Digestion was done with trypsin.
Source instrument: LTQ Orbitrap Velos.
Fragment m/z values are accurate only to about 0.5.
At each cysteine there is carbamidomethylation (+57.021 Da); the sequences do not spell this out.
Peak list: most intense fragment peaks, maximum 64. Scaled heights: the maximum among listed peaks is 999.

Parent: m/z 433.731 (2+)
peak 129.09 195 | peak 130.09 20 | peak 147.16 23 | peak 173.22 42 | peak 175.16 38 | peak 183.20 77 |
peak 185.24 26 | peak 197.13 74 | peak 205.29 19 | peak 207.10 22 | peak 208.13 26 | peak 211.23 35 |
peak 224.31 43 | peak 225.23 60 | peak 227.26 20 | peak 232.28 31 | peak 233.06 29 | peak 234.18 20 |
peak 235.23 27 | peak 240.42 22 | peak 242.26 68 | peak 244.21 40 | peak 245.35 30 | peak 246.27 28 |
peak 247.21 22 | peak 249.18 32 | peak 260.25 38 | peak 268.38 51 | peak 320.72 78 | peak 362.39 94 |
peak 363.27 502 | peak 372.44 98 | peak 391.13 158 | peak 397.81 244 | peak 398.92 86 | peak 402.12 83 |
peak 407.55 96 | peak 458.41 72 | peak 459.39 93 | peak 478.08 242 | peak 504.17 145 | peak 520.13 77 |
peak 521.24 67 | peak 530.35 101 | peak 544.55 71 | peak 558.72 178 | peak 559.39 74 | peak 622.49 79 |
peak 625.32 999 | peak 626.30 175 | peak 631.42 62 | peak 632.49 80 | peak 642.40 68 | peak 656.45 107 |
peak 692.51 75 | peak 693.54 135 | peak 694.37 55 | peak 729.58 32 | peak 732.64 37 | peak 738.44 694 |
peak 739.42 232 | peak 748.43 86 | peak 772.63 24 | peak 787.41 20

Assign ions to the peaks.
175.16 is y1 +R, 232.28 is y2 +G, 363.27 is y3 +M, 478.08 is y4 +D, 625.32 is y5 +F, 738.44 is y6 +L, 242.26 is b2 +KL, 504.17 is b4 +FD, 692.51 is b6 +MG, 224.31 is b2-18, 225.23 is b2-17, 372.44 is b3-17, 626.30 is y5 iso1, 739.42 is y6 iso1

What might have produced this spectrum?
KLFDMGR, probability 99%

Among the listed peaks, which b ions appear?
b2, b4 and b6.